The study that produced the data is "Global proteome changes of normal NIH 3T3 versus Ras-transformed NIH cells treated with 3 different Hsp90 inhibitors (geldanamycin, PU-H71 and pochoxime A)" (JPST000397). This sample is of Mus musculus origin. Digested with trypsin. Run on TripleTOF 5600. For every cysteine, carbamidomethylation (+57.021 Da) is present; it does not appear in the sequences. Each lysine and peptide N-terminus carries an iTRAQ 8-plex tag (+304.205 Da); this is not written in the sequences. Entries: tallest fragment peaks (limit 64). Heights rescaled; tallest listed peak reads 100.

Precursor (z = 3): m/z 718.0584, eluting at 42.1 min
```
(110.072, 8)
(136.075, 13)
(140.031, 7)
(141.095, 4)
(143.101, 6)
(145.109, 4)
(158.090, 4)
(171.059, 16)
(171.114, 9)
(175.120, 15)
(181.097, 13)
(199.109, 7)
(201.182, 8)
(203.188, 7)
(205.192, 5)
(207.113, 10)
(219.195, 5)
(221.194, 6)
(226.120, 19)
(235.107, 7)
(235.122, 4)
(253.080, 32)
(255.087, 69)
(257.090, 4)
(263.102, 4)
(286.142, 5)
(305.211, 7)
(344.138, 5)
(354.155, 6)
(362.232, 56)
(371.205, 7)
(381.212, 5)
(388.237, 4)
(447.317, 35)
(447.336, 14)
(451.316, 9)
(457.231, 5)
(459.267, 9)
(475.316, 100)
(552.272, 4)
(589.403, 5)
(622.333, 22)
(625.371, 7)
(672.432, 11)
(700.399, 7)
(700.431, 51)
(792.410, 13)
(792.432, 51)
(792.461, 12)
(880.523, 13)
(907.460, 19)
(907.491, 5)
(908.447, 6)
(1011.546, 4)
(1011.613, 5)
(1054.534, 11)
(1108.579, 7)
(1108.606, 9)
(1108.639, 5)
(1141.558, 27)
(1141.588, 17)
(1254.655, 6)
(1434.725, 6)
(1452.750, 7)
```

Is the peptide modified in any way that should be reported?
No.

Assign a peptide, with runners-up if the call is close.
GLPQPTISFDGIYANVR [near certain, 99%]

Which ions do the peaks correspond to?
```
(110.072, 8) [unassigned]
(136.075, 13) [Y immonium]
(140.031, 7) [unassigned]
(141.095, 4) [unassigned]
(143.101, 6) [unassigned]
(145.109, 4) [unassigned]
(158.090, 4) [y1-NH3+]
(171.059, 16) [unassigned]
(171.114, 9) [int(GI)]
(175.120, 15) [y1+]
(181.097, 13) [int(PT-H2O)]
(199.109, 7) [int(PT)]
(201.182, 8) [unassigned]
(203.188, 7) [unassigned]
(205.192, 5) [unassigned]
(207.113, 10) [int(SF-CO)]
(219.195, 5) [unassigned]
(221.194, 6) [unassigned]
(226.120, 19) [int(PQ)]
(235.107, 7) [int(SF)]
(235.122, 4) [unassigned]
(253.080, 32) [unassigned]
(255.087, 69) [unassigned]
(257.090, 4) [unassigned]
(263.102, 4) [int(FD)]
(286.142, 5) [int(DGI)]
(305.211, 7) [whole tag]
(344.138, 5) [unassigned]
(354.155, 6) [unassigned]
(362.232, 56) [b1+]
(371.205, 7) [y3-NH3+]
(381.212, 5) [unassigned]
(388.237, 4) [y3+]
(447.317, 35) [a2+]
(447.336, 14) [unassigned]
(451.316, 9) [unassigned]
(457.231, 5) [unassigned]
(459.267, 9) [y4+]
(475.316, 100) [b2+]
(552.272, 4) [unassigned]
(589.403, 5) [unassigned]
(622.333, 22) [y5+]
(625.371, 7) [unassigned]
(672.432, 11) [a4+]
(700.399, 7) [unassigned]
(700.431, 51) [b4+]
(792.410, 13) [unassigned]
(792.432, 51) [y7+]
(792.461, 12) [unassigned]
(880.523, 13) [b6-H2O+]
(907.460, 19) [y8+]
(907.491, 5) [unassigned]
(908.447, 6) [unassigned]
(1011.546, 4) [unassigned]
(1011.613, 5) [b7+]
(1054.534, 11) [y9+]
(1108.579, 7) [unassigned]
(1108.606, 9) [unassigned]
(1108.639, 5) [unassigned]
(1141.558, 27) [y10+]
(1141.588, 17) [unassigned]
(1254.655, 6) [y11+]
(1434.725, 6) [y13-H2O+]
(1452.750, 7) [y13+]
```

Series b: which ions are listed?
b1, b2, b4 and b7.

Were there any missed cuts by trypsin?
Zero missed sites.

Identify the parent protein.
Ataxin-2 (Atxn2, O70305), residues 221 to 237.

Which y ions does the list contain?
y1, y3, y4, y5, y7, y8, y9, y10, y11 and y13.